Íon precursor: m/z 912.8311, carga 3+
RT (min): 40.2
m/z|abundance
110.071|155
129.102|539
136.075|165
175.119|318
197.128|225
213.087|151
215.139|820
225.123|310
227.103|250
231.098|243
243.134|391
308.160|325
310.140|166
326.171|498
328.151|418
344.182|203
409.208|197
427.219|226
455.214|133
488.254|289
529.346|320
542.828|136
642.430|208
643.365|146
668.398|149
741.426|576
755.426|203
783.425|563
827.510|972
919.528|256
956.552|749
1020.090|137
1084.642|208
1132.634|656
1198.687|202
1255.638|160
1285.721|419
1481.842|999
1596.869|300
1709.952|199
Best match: ELTEPETVKLDPVSNKEGQLAAIVR (0.99)
Modified residues: none | Elemental formula: C119H202N32O41 | Cleavages seen: 15 of 24 | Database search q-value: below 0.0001 | Order not fixed by the main ion series: E1-L2, P5-V8, P12-V13, G18-Q19, A21-V24
Identified fragments:
mz,ion
175.12,y1
197.13,internal-PV
213.09,internal-DP
215.14,a2
225.12,b2-H2O
227.10,internal-EP
231.10,internal-TE
243.13,b2
310.14,internal-TEP-H2O
326.17,b3-H2O
328.15,internal-TEP
344.18,b3
427.22,internal-PETV
455.21,b4-H2O
529.35,y5
542.83,y10++
642.43,y6
643.37,y12++
668.40,internal-PETVKL
741.43,y14++
827.51,y8
919.53,y17++
956.55,y9
1084.64,y10
1132.63,y21++
1198.69,y11
1255.64,b11
1285.72,y12
1481.84,y14
1596.87,y15
1709.95,y16

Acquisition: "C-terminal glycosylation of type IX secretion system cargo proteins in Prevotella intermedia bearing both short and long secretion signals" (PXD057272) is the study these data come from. Material from Prevotella intermedia ATCC 25611 = DSM 20706 was analysed. Experimental condition: strain: ATCC 25611; medium: brain-heart infusion and tryptic soy broth with hemin, vitamin K and cysteine; time: 24 h growth. The proteins underwent trypsin digestion. The experiment used Orbitrap Fusion Lumos as its mass spectrometer.